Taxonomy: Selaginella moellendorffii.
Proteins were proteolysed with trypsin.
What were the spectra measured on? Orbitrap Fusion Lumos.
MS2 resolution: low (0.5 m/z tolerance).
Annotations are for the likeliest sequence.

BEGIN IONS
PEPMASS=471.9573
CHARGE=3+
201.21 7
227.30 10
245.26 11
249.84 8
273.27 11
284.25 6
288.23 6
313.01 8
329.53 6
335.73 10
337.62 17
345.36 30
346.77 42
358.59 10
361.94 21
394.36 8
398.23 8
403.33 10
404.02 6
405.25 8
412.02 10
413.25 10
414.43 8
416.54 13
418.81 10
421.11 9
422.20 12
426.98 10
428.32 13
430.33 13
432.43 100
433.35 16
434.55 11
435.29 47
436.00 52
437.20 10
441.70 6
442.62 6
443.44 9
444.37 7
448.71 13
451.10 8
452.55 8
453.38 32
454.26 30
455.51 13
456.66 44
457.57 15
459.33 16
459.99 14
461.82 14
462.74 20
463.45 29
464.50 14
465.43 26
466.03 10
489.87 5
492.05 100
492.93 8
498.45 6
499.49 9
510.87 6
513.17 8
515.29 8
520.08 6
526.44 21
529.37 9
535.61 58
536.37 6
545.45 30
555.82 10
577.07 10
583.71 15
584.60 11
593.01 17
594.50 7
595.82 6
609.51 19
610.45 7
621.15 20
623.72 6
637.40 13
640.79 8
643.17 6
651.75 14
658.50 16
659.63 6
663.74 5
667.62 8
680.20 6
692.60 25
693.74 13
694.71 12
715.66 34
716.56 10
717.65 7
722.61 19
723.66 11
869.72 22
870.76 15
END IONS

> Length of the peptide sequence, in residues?
Peptide length = 12 residues.

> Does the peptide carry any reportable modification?
No modifications to list.

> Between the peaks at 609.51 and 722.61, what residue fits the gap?
Taking the difference yields 113.10, in agreement with leucine or isoleucine (L/I), residue mass 113.08.

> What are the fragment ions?
y(3) +GLR 345.36; y(4) +S 432.43; y(5) +L 545.45; y(6) +F 692.60; y(6) 2+ 346.77; y(7) 2+ +L 403.33; y(8) 2+ +L 459.99; b(5) 609.51; b(6) +L 722.61; b(6) 2+ 361.94; b(7) +F 869.72; b(7) 2+ 435.29; b(8) 2+ +L 492.05; b(9) 2+ +S 535.61; y(4) iso1 433.35; b(5) iso1 610.45; y(6) iso1 693.74; b(6) iso1 723.66; b(7) iso1 870.76

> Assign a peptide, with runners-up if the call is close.
IREPLLFLSGLR
Reliability: 99%